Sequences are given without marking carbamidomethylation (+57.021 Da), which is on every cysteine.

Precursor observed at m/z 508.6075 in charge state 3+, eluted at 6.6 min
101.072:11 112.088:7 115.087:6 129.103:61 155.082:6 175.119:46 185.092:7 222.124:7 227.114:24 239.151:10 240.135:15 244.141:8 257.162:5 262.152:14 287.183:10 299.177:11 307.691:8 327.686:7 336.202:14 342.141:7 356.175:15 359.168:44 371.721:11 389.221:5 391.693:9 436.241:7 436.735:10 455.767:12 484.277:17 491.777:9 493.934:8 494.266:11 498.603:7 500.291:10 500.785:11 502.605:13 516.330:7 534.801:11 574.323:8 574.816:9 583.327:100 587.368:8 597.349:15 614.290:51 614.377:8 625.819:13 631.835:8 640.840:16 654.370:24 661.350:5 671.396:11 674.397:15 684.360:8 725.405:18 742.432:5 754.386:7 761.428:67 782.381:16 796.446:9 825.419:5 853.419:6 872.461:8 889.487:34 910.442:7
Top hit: SRDPTGPAAGPSRVR 0.99
Elemental formula: C62H106N24O21; Calculated mass: 1522.7964 Da; Error: +2.8 ppm; Bond coverage: 11 of 14; Protein's organism: Homo sapiens; Measured neutral mass: 1522.801 Da
Fragment ions:
112.088  immonium R-NH3
155.082  int GP
175.119  y1
185.092  int PS
227.114  b2-NH3
240.135  int PAA
244.141  b2
257.162  y2-NH3
299.177  y5-NH3^2
307.691  y5^2
327.686  y6-NH3^2
336.202  y6^2
342.141  b3-NH3
356.175  b7^2
359.168  b3
371.721  y7^2
389.221  y12^3
391.693  b8^2
455.767  y9^2
484.277  y10^2
500.291  y4-NH3
502.605  precursor-H2O^3
534.801  y11^2
574.323  y12-H2O^2
574.816  y12-NH3^2
583.327  y12^2
597.349  y5-NH3
614.290  b6
614.377  y5
625.819  b13^2
631.835  y13-H2O^2
640.840  y13^2
654.370  y6-NH3
671.396  y6
725.405  y7-NH3
742.432  y7
754.386  a8
782.381  b8
796.446  y8-NH3
825.419  a9
853.419  b9
910.442  b10

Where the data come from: Origin (species): Homo sapiens. Sample details: material: ejaculated spermatozoa. Dissociation method: HCD.